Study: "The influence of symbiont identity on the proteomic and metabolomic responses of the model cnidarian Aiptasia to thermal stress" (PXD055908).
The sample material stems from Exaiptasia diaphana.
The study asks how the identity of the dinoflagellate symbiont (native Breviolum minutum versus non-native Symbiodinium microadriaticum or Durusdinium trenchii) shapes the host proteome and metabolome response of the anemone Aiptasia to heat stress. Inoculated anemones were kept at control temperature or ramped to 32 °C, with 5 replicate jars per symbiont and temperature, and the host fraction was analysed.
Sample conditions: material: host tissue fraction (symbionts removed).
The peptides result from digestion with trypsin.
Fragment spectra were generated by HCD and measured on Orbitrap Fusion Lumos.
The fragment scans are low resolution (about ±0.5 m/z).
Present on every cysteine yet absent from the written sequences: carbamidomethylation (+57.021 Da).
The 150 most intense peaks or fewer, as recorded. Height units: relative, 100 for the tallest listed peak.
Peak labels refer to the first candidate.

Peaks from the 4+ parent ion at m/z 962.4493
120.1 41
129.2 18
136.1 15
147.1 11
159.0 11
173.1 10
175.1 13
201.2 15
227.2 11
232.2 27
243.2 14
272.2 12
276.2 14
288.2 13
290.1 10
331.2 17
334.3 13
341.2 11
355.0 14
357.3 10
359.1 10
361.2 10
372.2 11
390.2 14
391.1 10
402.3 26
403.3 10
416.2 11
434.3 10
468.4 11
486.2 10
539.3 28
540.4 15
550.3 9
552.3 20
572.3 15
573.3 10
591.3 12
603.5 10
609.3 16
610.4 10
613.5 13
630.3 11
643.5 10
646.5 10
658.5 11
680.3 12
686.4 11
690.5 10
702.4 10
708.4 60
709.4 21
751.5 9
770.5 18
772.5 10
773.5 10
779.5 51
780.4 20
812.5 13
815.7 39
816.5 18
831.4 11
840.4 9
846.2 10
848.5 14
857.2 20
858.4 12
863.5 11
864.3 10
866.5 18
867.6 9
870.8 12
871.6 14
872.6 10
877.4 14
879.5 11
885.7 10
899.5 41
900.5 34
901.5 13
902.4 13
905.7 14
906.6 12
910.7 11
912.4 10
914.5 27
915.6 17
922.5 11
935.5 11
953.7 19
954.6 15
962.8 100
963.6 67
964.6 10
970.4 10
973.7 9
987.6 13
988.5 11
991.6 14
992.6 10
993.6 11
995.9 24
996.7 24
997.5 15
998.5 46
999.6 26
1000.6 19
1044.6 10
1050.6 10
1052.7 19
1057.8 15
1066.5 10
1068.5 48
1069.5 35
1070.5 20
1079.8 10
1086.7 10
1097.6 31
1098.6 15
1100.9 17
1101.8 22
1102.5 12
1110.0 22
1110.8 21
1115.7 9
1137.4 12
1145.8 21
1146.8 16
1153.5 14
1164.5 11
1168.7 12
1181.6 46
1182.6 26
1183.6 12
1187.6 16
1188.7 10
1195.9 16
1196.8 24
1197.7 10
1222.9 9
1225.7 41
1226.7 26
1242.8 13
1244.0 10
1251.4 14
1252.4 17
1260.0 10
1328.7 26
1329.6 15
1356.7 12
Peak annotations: 175.1 [y1]; 232.2 [y2]; 331.2 [y3]; 402.3 [y4]; 539.3 [y5]; 812.5 [y7]; 899.5 [y8]; 998.5 [y9]; 1097.6 [y10]; 1168.7 [y11]; 1225.7 [y12]; 1356.7 [y13]; 857.2 [y16^2]; 914.5 [y17^2]; 995.9 [y18^2]; 1052.7 [y19^2]; 1110.0 [y20^2]; 1145.8 [y21^2]; 1260.0 [y23^2]; 552.3 [b5]; 609.3 [b6]; 708.4 [b7]; 390.2 [b8^2]; 866.5 [b9]; 1068.5 [b11]; 1181.6 [b12]; 1328.7 [b13]; 848.5 [b9-18]; 751.5 [a8]; 591.3 [b6-18 or b12^2]; 779.5 [b8 or b15^2]; 120.1 [imm F]; 136.1 [imm Y]; 403.3 [y4 iso1]; 709.4 [b7 iso1]; 867.6 [b9 iso1]; 999.6 [y9 iso1]; 1069.5 [b11 iso1]; 1098.6 [y10 iso1]; 1182.6 [b12 iso1]; 1226.7 [y12 iso1]; 1329.6 [b13 iso1]
Ranking:
1. HADDLGVASSDLFQTADLYDNQNMGAVVSCIHAVGR: 99%
Mods: only the fixed ones
Calculated mass: 3845.7737 Da